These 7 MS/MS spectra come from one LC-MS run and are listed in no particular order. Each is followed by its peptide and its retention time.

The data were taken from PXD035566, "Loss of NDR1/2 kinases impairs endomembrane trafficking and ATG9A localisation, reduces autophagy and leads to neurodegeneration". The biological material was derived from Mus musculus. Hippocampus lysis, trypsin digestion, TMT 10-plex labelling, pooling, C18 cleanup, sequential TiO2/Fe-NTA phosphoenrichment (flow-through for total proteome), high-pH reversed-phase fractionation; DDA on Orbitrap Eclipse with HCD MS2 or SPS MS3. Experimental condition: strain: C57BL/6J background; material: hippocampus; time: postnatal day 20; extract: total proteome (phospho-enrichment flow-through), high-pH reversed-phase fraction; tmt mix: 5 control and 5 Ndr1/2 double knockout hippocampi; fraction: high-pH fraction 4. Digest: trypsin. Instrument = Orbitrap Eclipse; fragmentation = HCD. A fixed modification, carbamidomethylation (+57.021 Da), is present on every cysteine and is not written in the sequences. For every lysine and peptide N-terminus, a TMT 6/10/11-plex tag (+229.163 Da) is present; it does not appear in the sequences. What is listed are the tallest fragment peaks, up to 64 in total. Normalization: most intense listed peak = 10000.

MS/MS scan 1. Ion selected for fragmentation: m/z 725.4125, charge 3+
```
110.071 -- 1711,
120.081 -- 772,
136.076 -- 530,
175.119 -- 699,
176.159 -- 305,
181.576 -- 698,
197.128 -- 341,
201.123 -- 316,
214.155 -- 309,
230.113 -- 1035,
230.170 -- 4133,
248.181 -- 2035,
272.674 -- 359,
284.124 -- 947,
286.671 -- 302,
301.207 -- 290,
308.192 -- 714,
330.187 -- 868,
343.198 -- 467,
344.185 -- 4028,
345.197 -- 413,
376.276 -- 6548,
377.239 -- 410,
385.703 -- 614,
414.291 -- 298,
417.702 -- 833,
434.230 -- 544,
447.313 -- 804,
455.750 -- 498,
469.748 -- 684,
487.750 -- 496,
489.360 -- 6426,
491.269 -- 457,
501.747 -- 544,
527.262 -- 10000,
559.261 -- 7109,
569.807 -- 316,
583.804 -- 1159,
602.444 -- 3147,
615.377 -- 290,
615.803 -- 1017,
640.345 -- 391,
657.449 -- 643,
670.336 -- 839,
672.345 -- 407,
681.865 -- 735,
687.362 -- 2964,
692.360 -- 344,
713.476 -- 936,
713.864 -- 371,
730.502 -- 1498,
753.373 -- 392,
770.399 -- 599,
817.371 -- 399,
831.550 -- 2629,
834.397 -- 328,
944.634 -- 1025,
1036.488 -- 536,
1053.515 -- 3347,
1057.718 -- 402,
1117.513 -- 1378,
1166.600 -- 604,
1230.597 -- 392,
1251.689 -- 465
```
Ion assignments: y1 376.276, y2 489.360, y3 602.444, y4 730.502, y5 831.550, y6 944.634, y7 1057.718, b3++ 286.671, b4 687.362, b4++ 344.185, b5 834.397, b5++ 417.702, b7++ 501.747, b8 1117.513, b8++ 559.261, b9 1230.597, b9++ 615.803, b10++ 672.345, y4-NH3 713.476, b4-NH3 670.336, b5-CH4SO 770.399, b5-NH3 817.371, b8-CH4SO 1053.515, b9-CH4SO 1166.600, b11-H2O++ 713.864, internal TQ 230.113, internal PAD 284.124, internal LTQ 343.198, whole tag 230.170
Potential peptides:
1. RGEDM[+15.9949]PADILTQILK, 99%
Recorded at 122.1 min

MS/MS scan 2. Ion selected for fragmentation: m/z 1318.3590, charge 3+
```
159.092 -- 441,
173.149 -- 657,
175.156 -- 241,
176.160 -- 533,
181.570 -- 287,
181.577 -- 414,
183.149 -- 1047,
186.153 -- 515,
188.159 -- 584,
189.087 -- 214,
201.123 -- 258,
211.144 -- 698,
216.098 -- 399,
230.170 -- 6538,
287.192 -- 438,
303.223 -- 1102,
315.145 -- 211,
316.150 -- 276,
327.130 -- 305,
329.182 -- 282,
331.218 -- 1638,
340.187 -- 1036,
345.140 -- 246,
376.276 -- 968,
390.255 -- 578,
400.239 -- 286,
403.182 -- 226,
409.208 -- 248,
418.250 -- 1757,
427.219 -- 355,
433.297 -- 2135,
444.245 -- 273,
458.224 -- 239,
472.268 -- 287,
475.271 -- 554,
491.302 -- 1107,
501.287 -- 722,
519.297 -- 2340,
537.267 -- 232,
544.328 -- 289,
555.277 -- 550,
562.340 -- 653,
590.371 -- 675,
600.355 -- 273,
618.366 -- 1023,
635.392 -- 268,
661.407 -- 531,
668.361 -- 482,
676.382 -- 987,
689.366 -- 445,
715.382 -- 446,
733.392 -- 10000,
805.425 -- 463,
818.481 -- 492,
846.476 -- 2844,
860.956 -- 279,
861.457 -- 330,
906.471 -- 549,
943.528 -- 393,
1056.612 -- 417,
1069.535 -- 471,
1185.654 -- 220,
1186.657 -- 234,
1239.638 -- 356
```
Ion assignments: y1 376.276, y2 433.297, y3 562.340, y4 676.382, y5 805.425, y6 906.471, y7 1069.535, y9 1239.638, b1 331.218, b2 418.250, b3 519.297, b4 618.366, b5 733.392, b6 846.476, b7 943.528, b8 1056.612, b9 1185.654, y3-H2O 544.328, b2-H2O 400.239, b3-H2O 501.287, b4-H2O 600.355, b5-H2O 715.382, a1 303.223, a2 390.255, a3 491.302, a4 590.371, a6 818.481, internal LP-CO 183.149, internal ST 189.087, internal TV 201.123, internal LP 211.144, internal SQ 216.098, internal WQ 315.145, internal TVD 316.150, internal ESQ-H2O 327.130, internal SQL 329.182, internal PIE 340.187, internal ESQ 345.140, internal STVD 403.182, internal PIES 427.219, internal IESQ 458.224, internal PIESQ 555.277, internal PIESQL 668.361, imm. W 159.092, whole tag 230.170, b9 isotope 1186.657
Potential peptides:
1. TSTVDLPIESQLLWQLDREM[+15.9949]LGLYTENEGK, 99%
Recorded at 160.7 min

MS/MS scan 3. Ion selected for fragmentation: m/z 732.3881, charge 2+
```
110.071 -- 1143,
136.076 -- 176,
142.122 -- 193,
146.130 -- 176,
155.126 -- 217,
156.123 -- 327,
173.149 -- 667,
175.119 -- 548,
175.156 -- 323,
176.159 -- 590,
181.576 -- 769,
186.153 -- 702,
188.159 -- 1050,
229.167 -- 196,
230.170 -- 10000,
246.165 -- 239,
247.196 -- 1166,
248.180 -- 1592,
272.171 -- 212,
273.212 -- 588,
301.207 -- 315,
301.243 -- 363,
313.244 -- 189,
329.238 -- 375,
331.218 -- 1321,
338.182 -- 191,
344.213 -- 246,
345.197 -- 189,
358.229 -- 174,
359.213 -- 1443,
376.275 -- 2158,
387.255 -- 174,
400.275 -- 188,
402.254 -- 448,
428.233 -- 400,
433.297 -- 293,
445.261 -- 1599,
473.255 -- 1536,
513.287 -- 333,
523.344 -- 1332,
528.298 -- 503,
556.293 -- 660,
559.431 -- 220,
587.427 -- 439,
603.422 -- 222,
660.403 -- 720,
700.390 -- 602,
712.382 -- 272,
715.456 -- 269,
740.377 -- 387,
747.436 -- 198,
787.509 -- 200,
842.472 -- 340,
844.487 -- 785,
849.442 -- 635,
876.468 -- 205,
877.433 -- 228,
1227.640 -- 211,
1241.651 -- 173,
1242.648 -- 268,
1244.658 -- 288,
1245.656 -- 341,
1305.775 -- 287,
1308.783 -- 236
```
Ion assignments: y1 376.275, y2 523.344, y3 660.403, y4 747.436, y5 844.487, b1 359.213, b2 473.255, b3-CH4SO 556.293, b5-CH4SO 740.377, b6-CH4SO 877.433, a1 331.218, a2 445.261, precursor-CH4SO++ 700.390, imm. H 110.071, whole tag 230.170
Potential peptides:
1. ENM[+15.9949]PSHFK, 99%
Recorded at 31.4 min

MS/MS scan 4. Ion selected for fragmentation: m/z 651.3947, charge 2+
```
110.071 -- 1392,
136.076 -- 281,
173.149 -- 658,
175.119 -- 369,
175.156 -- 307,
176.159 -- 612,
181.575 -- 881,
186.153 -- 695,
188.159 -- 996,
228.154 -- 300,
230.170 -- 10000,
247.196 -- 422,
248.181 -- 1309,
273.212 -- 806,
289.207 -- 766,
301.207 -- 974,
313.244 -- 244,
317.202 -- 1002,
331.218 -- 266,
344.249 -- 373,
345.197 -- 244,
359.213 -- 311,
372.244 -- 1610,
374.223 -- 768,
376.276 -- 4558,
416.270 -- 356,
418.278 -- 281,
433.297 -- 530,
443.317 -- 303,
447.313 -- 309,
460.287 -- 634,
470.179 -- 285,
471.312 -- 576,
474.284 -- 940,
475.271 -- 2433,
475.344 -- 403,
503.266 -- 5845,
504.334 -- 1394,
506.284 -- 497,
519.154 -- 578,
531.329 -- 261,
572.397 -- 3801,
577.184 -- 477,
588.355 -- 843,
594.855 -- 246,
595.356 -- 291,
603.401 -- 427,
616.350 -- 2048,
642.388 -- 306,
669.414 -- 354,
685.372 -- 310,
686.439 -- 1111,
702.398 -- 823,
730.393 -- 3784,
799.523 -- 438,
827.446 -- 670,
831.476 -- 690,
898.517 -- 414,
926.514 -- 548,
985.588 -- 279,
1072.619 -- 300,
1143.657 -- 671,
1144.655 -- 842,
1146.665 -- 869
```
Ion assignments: y1 376.276, y2 475.344, y3 572.397, y4 686.439, y5 799.523, y7 985.588, b1 317.202, b2 374.223, b3 503.266, b4 616.350, b5 730.393, b6 827.446, b7 926.514, y4-NH3 669.414, a1 289.207, a3 475.271, a4 588.355, a5 702.398, a7 898.517, precursor-H2O++ 642.388, whole tag 230.170
Potential peptides:
1. SGEINPVK, 99%
Recorded at 47.4 min

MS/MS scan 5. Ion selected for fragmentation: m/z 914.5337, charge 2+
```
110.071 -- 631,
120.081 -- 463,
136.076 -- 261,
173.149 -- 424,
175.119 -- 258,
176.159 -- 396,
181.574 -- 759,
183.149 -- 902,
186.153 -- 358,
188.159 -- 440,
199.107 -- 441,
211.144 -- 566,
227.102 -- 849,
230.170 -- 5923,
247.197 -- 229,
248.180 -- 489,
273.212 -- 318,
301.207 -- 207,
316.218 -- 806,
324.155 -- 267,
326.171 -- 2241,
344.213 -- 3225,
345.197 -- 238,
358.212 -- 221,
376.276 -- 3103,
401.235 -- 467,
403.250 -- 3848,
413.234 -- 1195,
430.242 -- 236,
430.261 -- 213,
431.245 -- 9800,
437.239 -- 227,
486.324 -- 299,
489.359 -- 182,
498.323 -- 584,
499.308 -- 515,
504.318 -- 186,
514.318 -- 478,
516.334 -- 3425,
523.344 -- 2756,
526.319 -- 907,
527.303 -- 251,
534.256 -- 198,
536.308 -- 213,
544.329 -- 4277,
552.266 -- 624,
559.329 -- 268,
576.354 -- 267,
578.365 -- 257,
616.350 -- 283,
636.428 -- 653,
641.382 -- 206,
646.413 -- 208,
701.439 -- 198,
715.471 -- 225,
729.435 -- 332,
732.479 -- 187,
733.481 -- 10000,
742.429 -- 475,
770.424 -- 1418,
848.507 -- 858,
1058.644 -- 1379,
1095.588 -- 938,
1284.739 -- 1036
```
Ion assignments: y1 376.276, y2 523.344, y3 636.428, y4 733.481, y5 848.507, y7 1058.644, y9 1284.739, b1 344.213, b2 431.245, b3 544.329, b4 641.382, b5 770.424, b8 1095.588, y4-H2O 715.471, b2-H2O 413.234, b3-H2O 526.319, b3-NH3 527.303, a1 316.218, a2 403.250, a3 516.334, a5 742.429, internal IP-CO 183.149, internal PE-CO 199.107, internal IP 211.144, internal PE 227.102, internal PEP 324.155, internal PID 326.171, internal PLF 358.212, internal IPEP 437.239, internal PIDPL 536.308, internal PEPID 552.266, imm. F 120.081, whole tag 230.170
Potential peptides:
1. NSIPEPIDPLFK, 99%
Recorded at 121.3 min

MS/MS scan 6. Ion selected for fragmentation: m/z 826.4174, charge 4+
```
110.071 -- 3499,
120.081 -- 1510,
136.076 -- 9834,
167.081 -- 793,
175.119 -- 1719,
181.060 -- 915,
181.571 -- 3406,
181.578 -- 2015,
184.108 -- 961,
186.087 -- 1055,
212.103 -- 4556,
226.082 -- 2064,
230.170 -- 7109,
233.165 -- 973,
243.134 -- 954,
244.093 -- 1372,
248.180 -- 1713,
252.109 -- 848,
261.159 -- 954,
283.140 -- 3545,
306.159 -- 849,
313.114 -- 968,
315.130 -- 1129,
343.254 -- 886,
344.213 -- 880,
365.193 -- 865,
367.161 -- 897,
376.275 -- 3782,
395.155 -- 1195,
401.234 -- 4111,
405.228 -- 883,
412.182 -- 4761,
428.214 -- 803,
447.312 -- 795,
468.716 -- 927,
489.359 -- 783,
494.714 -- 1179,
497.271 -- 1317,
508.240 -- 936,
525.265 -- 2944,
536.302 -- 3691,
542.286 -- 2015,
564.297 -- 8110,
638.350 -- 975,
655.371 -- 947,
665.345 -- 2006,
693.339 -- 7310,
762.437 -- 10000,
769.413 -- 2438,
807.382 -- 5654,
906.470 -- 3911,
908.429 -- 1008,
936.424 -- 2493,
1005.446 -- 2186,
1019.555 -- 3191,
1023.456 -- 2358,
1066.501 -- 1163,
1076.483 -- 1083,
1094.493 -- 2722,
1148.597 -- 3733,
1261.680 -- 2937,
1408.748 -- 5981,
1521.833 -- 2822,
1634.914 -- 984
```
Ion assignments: y1 175.119, y2 306.159, y3 405.228, y4 542.286, y5 655.371, y6 769.413, y7 906.470, y8 1019.555, y9 1148.597, y10 1261.680, y11 1408.748, y12 1521.833, y13 1634.914, b2 344.213, b3 401.234, b4 564.297, b5 693.339, b6 807.382, b7 936.424, b8 1023.456, b9 1094.493, b8-H2O 1005.446, b9-H2O 1076.483, a4 536.302, a5 665.345, a7 908.429, a9 1066.501, internal PN-CO 184.108, internal NA 186.087, internal PN 212.103, internal EN-H2O 226.082, internal IF-CO 233.165, internal EL 243.134, internal EN 244.093, internal HN 252.109, internal IF 261.159, internal PNA 283.140, internal NAE 315.130, internal IHN 365.193, internal PNAE 412.182, internal NAEL 428.214, internal PNAEL 525.265, internal PNAELI 638.350, imm. H 110.071, imm. F 120.081, imm. Y 136.076, whole tag 230.170
Potential peptides:
1. GGGYENESAYPNAELIFLEIHNIHVMR, 99%
Recorded at 133.7 min

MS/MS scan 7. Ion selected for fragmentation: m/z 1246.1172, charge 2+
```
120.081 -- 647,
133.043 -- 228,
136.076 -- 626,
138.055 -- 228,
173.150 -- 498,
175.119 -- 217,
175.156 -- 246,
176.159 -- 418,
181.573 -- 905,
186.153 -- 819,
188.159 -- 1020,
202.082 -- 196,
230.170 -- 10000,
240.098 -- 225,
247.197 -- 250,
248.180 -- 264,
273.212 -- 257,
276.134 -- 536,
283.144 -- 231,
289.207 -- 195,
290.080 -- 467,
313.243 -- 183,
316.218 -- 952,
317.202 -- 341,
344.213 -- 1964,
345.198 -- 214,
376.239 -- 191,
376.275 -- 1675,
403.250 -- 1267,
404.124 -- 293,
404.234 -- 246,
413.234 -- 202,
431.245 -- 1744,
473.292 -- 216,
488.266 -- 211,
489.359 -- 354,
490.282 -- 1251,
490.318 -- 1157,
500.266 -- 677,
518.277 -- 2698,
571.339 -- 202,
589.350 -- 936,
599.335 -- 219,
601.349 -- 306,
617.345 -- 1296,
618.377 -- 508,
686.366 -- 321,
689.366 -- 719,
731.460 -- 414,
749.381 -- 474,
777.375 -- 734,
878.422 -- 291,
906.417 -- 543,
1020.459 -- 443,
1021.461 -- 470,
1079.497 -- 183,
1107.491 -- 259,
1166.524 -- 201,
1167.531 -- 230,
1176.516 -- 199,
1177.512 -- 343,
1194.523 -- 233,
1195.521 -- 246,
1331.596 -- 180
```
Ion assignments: y1 376.275, y2 490.318, y3 618.377, y4 731.460, b1 344.213, b2 431.245, b3 518.277, b4 617.345, b5 777.375, b6 906.417, b7 1020.459, b8 1107.491, b9 1194.523, y2-NH3 473.292, y3-NH3 601.349, b2-H2O 413.234, b3-H2O 500.266, b4-H2O 599.335, b9-H2O 1176.516, a1 316.218, a2 403.250, a3 490.282, a4 589.350, a5 749.381, a6 878.422, a8 1079.497, a9 1166.524, internal NS 202.082, internal FQ 276.134, internal CE 290.080, internal CEN 404.124, imm. F 120.081, imm. C(cam) 133.043, imm. Y 136.076, whole tag 230.170, b7 isotope 1021.461, a9 isotope 1167.531, b9 isotope 1195.521
Potential peptides:
1. NSSVCENSSYFQQLQNK, 99%
Recorded at 85.1 min